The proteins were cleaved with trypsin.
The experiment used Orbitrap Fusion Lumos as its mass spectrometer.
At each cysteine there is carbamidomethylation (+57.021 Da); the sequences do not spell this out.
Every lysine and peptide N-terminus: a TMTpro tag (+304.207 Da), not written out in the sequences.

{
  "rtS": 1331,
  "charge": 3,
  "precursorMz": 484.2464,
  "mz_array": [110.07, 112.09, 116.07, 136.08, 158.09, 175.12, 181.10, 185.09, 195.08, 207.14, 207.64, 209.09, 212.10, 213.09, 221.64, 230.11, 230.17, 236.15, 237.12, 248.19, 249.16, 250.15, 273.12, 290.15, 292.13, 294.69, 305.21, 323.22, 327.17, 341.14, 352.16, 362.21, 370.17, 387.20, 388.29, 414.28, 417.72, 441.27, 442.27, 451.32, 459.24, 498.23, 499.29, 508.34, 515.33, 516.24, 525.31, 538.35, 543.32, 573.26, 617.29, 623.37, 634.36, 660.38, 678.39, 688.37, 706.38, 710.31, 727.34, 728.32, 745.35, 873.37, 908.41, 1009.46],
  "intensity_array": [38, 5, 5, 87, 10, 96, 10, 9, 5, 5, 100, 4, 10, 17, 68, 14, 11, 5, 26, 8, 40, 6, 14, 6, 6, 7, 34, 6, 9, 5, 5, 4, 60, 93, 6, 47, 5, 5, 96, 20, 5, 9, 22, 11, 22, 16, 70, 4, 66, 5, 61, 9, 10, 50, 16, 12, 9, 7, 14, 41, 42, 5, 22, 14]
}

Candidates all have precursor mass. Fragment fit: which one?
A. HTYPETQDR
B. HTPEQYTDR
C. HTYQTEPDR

HTYQTEPDR (C).

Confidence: very high, 99%
Fragment assignments:
- 175.12: y1+
- 290.15: y2+
- 387.20: y3+
- 516.24: y4+
- 617.29: y5+
- 745.35: y6+
- 908.41: y7+
- 1009.46: y8+
- 442.27: b1+
- 221.64: b1++
- 543.32: b2+
- 706.38: b3+
- 417.72: b4++
- 158.09: y1-NH3+
- 273.12: y2-NH3+
- 370.17: y3-NH3+
- 498.23: y4-H2O+
- 727.34: y6-H2O+
- 728.32: y6-NH3+
- 525.31: b2-H2O+
- 688.37: b3-H2O+
- 459.24: b5-H2O++
- 414.28: a1+
- 515.33: a2+
- 678.39: a3+
- 185.09: internal-PD-CO
- 212.10: internal-QT-H2O
- 213.09: internal-PD
- 230.11: internal-QT
- 292.13: internal-YQ
- 110.07: imm H
- 112.09: imm R-NH3
- 136.08: imm Y
- 305.21: cleaved tag